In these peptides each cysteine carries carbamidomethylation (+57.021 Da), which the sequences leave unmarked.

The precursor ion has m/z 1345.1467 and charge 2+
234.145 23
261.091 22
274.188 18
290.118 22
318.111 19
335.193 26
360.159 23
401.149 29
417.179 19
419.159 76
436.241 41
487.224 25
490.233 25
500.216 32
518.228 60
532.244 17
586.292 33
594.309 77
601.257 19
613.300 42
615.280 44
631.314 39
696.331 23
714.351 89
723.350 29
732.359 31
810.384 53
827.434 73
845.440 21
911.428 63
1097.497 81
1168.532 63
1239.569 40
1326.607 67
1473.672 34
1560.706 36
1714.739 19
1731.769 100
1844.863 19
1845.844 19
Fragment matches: 234.145 (y2 +SK) | 335.193 (y3 +T) | 436.241 (y4 +T) | 594.309 (y6 +GT) | 723.350 (y7 +E) | 810.384 (y8 +S) | 911.428 (y9 +T) | 1097.497 (y11 +GE) | 1168.532 (y12 +A) | 1239.569 (y13 +A) | 1326.607 (y14 +S) | 1473.672 (y15 +F) | 1560.706 (y16 +S) | 1731.769 (y18 +GN) | 1844.863 (y19 +L) | 290.118 (b3 +TGM) | 419.159 (b4 +E) | 518.228 (b5 +V) | 631.314 (b6 +L) | 732.359 (b7 +T) | 845.440 (b8 +L) | 1714.739 (y18-NH3) | 401.149 (b4-H2O) | 500.216 (b5-H2O) | 613.300 (b6-H2O) | 714.351 (b7-H2O) | 827.434 (b8-H2O) | 490.233 (a5) | 261.091 (internal-ME) | 318.111 (internal-GME) | 360.159 (internal-MEV) | 417.179 (internal-GMEV)
Top hit: TGMEVLTLLGNSFSAAGETSEGTTTSK 99%
Modifications: none
Formula: C112H185N29O45S
Calculated mass: 2688.2800 Da
Precursor error: -0.4 ppm
Explained intensity: 87%
Observed mass: 2688.279 Da

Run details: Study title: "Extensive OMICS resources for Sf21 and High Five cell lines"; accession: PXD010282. Organisms in this study: Spodoptera frugiperda and Trichoplusia ni. Recorded for this sample: strain: Sf21; material: cells; extract: tryptic peptides, high pH reversed-phase prefractionated; method: MaxQuant Andromeda peak list, HCD FTMS. The digest was prepared with trypsin. The software merged each recognised isotope cluster into one peak at charge 1.